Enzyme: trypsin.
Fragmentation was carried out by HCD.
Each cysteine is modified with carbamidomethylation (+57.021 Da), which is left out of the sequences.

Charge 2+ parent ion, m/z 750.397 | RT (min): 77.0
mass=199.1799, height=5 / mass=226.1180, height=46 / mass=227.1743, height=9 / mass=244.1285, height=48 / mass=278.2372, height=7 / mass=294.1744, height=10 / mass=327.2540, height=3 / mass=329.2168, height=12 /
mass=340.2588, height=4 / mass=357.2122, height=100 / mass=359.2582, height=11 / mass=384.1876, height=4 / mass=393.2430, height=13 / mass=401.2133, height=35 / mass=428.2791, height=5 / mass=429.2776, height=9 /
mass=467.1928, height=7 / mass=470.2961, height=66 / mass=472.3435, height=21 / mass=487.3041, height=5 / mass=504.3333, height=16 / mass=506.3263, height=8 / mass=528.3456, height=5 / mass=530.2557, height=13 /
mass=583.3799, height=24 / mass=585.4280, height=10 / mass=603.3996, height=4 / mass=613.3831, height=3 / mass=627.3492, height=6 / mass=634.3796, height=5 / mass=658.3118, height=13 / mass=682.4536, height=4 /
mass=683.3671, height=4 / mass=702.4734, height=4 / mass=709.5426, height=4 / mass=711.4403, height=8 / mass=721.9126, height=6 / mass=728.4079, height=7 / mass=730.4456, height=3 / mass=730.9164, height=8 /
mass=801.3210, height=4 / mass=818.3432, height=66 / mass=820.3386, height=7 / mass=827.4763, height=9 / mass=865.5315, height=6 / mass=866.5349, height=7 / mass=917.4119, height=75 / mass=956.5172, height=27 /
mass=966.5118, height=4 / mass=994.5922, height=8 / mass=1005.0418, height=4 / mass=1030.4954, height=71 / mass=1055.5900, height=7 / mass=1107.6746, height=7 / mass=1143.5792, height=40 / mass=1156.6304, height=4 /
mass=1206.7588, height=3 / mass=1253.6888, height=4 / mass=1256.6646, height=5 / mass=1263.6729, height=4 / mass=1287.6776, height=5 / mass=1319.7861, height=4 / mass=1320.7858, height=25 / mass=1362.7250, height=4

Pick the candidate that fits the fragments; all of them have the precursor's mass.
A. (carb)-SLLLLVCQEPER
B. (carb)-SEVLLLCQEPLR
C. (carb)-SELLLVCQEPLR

A. b and y ions matched: 13 for A, 0 for B and 0 for C.

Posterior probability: 99%
Peak identities: 401.21: y3 | 530.26: y4 | 658.31: y5 | 818.34: y6 | 917.41: y7 | 1030.50: y8 | 1143.58: y9 | 1256.66: y10 | 244.13: b2 | 357.21: b3 | 470.30: b4 | 583.38: b5 | 682.45: b6 | 384.19: y3-NH3 | 801.32: y6-NH3 | 226.12: b2-H2O | 329.22: a3 | 199.18: int(LL-CO) | 227.17: int(LL) | 340.26: int(LLL)